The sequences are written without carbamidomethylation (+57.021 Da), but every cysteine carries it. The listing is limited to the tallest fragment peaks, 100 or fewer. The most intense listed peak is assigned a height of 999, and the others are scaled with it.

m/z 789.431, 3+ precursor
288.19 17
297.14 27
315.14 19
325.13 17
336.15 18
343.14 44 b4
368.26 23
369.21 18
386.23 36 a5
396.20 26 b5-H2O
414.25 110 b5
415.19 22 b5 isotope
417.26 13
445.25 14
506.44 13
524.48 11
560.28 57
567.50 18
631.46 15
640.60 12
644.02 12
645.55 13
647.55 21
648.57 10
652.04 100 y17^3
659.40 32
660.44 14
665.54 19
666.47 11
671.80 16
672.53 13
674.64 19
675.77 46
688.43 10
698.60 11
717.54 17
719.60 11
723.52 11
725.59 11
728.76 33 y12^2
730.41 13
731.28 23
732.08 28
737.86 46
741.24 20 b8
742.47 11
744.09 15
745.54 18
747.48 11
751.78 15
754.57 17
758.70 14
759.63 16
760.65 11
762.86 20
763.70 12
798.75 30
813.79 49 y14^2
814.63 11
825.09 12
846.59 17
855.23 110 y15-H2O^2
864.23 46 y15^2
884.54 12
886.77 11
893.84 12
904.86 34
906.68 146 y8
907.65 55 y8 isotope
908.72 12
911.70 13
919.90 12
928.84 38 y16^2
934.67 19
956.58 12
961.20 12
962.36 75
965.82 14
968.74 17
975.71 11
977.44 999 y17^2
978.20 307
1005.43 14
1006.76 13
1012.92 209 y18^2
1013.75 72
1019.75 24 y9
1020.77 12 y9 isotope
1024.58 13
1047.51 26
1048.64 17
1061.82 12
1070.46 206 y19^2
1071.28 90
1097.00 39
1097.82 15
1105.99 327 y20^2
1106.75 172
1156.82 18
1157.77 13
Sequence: GVADAPETGLLWHIPLTFITSK (99%)
Mods: none | Chemical formula: C111H172N26O31 | Cleavages seen: 10 of 21 | Residues whose order the peaks leave open: G1-V2, G9-L10, L11-H13, P15-K22

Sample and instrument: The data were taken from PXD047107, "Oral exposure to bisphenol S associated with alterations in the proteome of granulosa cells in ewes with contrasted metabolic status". The sample under study is from Ovis aries. The sample: strain: Ile-de-France; material: granulosa cells from preovulatory follicles; fraction: gel band 1. Protease for the digest: trypsin. The peptides were measured on LTQ Orbitrap Velos. The fragment scans are low resolution (about ±0.5 m/z).